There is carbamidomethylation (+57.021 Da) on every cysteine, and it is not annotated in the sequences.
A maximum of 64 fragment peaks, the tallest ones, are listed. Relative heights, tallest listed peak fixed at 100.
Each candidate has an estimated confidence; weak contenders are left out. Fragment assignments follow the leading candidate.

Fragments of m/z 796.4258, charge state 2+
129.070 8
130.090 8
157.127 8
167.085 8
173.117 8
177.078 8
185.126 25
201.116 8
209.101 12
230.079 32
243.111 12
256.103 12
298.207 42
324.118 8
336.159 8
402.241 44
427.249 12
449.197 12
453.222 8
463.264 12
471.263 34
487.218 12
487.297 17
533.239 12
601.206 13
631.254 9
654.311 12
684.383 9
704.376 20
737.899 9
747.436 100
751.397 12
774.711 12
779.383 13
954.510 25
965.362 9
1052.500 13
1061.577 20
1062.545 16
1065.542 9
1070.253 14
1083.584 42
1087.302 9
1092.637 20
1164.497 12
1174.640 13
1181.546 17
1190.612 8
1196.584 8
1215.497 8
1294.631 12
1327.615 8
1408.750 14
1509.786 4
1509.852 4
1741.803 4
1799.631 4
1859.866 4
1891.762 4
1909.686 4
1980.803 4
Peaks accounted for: y4 at 402.241 | y10 at 1052.500 | y11 at 1181.546 | y12 at 1294.631 | y13²⁺ at 704.376 | b2 at 185.126 | b3 at 298.207 | b11 at 1190.612 | y5-H3PO4 at 471.263 | y11-H3PO4 at 1083.584 | b11-H3PO4 at 1092.637 | precursor-H3PO4²⁺ at 747.436
Candidates, best first:
1) AILIEGGQLKS[+79.9663]PSAK - likely
2) AILIEGGQLKSPS[+79.9663]AK - long shot
The site of the modification is ambiguous.

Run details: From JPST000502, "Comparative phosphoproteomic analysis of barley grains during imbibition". The sample: organism: Hordeum vulgare; strain: Golden Promise; material: embryo; extract: phosphopeptide enrichment (HAMMOC, titania). Digestion of the proteins employed trypsin. Recorded on TripleTOF 5600.